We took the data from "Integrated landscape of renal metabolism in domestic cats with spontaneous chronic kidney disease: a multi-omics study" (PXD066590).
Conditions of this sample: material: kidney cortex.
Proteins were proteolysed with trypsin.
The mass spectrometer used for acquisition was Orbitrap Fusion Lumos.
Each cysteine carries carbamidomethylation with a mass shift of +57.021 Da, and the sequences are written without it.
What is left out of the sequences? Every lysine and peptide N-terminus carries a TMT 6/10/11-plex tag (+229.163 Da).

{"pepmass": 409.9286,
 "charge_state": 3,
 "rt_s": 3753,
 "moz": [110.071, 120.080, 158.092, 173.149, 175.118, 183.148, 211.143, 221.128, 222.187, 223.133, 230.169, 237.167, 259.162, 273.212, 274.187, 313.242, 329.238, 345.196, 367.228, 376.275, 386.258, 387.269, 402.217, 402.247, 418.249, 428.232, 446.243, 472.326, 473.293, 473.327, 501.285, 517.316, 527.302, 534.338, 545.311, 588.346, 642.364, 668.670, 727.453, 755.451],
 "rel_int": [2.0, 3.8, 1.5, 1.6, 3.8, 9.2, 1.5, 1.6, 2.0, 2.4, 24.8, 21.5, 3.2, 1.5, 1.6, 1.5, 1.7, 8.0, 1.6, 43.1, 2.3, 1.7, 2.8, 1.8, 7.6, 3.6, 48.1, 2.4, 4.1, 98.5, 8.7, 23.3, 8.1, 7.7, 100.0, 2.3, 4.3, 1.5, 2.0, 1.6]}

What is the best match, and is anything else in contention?
DTVPIPK, 98%

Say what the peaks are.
{"internal PI-CO": 183.148, "internal PI": 211.143, "whole tag": 230.169, "y(2)++": 237.167, "b(1)": 345.196, "y(1)": 376.275, "a(2)": 418.249, "b(2)-H2O": 428.232, "b(2)": 446.243, "y(2)": 473.327, "a(3)": 517.316, "b(3)-H2O": 527.302, "b(3)": 545.311, "b(4)": 642.364, "a(5)": 727.453, "b(5)": 755.451}

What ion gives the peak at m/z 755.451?
m/z 755.451 is due to b(5), that is, the first 5 residues (DTVPI), charge 1+.

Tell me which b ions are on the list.
b1, b2, b3, b4 and b5.

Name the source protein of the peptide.
Phosphoenolpyruvate carboxykinase, cytosolic [GTP] (PCK1, A0ABI7WKA3), residues 101 to 107.